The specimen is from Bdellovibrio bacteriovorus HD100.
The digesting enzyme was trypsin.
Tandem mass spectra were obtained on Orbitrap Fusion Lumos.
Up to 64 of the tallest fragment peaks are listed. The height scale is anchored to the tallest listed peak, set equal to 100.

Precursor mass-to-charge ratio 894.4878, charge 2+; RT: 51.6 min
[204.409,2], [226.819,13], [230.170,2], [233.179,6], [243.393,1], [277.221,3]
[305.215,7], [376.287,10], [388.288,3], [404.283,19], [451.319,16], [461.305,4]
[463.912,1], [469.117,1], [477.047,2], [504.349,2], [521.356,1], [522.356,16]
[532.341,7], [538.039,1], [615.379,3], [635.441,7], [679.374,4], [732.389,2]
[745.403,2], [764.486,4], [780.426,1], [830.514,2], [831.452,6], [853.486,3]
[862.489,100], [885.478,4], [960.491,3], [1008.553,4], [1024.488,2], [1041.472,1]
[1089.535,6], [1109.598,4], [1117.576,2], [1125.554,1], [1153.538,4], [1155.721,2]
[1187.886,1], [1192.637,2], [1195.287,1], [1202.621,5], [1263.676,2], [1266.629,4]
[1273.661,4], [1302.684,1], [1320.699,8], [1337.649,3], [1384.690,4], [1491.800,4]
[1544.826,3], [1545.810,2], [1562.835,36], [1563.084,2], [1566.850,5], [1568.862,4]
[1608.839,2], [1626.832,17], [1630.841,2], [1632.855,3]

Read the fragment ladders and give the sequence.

With a charge of 2+, the precursor at m/z 894.4878 amounts to 1786.961 Da as a neutral molecule.

The y series goes from the C-terminus, and its starting value is water plus a proton (19.018):
y1 451.319: +432.301 = K(+304.21)
y2 522.356: +71.037 = A
y3 635.441: +113.085 = L/I
y4 764.486: +129.045 = E
y6 1008.553: +244.067 = a mass that would fit D + E
y7 1109.598: +101.045 = T
y 1384.690: +275.092 = a mass that would fit M(+15.99) + Q
Last y ion to MH+: 403.28 = V with the terminal +304.21

The b ions, taken from the N-terminus, build up from a proton (1.007):
b1 404.283: +403.276 = V with the terminal +304.21
b2 461.305: +57.022 = G
b3 532.341: +71.036 = A
b4 679.374: +147.033 = M(+15.99)
b5 780.426: +101.052 = T
b7 1024.488: +244.062 = a mass that would fit D + E
b8 1153.538: +129.050 = E
b9 1266.629: +113.091 = L/I
b10 1337.649: +71.020 = A
Gap from the last b ion to MH+ - H2O: 432.31 = K(+304.21)

Combined: [TMTpro]-VGAM[Oxidation]T{244.062}ELAK[TMTpro]. These steps give only the mass of each gap. L = Leu or Ile.

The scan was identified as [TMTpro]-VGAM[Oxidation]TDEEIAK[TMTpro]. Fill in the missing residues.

Gap 244.062 -> DE (244.070)
Total: 1786.963 Da calculated, 1786.961 Da from the precursor.

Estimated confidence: near certain, 99%
Fragment assignments: whole tag 305.215; a1 376.287; b1 404.283; y1 451.319; b2 461.305; a3 504.349; y2 522.356; b3 532.341; b4-CH4SO 615.379; y3 635.441; b4 679.374; y4 764.486; b5 780.426; b6-CH4SO 831.452; parent-CH4SO++ 862.489; parent-H2O++ 885.478; b7-CH4SO 960.491; y6 1008.553; b7 1024.488; b8-CH4SO 1089.535; y7 1109.598; b8 1153.538; y8-CH4SO 1192.637; b9-CH4SO 1202.621; y9-CH4SO 1263.676; b9 1266.629; b10-CH4SO 1273.661; y10-CH4SO 1320.699; b10 1337.649; y10 1384.690